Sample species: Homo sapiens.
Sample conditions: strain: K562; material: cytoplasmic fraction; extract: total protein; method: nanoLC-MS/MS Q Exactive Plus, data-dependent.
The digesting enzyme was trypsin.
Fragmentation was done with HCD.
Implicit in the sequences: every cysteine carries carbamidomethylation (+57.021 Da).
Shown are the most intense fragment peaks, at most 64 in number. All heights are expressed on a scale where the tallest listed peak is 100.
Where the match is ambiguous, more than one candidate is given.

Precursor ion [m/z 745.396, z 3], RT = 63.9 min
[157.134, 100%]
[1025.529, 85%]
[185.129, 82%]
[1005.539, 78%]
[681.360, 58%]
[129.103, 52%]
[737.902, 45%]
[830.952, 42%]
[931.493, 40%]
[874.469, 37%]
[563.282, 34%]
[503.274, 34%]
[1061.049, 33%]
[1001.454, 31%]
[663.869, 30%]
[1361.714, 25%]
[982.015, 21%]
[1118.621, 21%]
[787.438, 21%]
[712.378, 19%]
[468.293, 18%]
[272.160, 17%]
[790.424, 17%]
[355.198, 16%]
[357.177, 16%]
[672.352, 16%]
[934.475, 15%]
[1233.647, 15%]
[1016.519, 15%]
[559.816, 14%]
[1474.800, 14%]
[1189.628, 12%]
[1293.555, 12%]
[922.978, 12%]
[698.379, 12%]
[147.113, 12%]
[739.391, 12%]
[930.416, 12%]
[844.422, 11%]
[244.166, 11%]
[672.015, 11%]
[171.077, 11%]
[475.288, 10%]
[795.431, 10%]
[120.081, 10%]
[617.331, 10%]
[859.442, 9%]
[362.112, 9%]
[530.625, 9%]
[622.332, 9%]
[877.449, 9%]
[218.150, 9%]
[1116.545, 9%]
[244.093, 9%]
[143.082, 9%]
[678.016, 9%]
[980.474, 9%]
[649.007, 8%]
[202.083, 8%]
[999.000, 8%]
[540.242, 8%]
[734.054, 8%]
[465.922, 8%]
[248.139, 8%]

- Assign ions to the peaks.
  y1 +K 147.11
y2 +A 218.15
y4 +EK 475.29
y9 1005.54
y9 2+ 503.27
y10 +L 1118.62
y10 2+ 559.82
y11 +D 1233.65
y11 2+ 617.33
y13 +GA 1361.71
y13 2+ 681.36
y14 +L 1474.80
y14 2+ 737.90
y15 2+ +V 787.44
y16 2+ +S 830.95
y17 2+ +S 874.47
y18 2+ +N 931.49
y19 2+ +T 982.02
y20 2+ +S 1025.53
y21 2+ +A 1061.05
b2 +LA 185.13
b3 +S 272.16
y1-H2O 129.10
y13-H2O 2+ 672.35
y18-NH3 2+ 922.98
y20-H2O 2+ 1016.52
b4-H2O 355.20
a2 157.13
a3 244.17
p-H2O 3+ 739.39
int(NS) 202.08
int(GAD) 244.09
int(LGAD) 357.18

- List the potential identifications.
  LASTNSSVLGADLPSSMKEKAK
Confidence: 99%
Not ruled out: none close

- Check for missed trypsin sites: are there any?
  2, C-terminal to K18 and K20.

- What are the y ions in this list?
  y1, y2, y4, y9, y10, y11, y13, y14, y15, y16, y17, y18, y19, y20 and y21.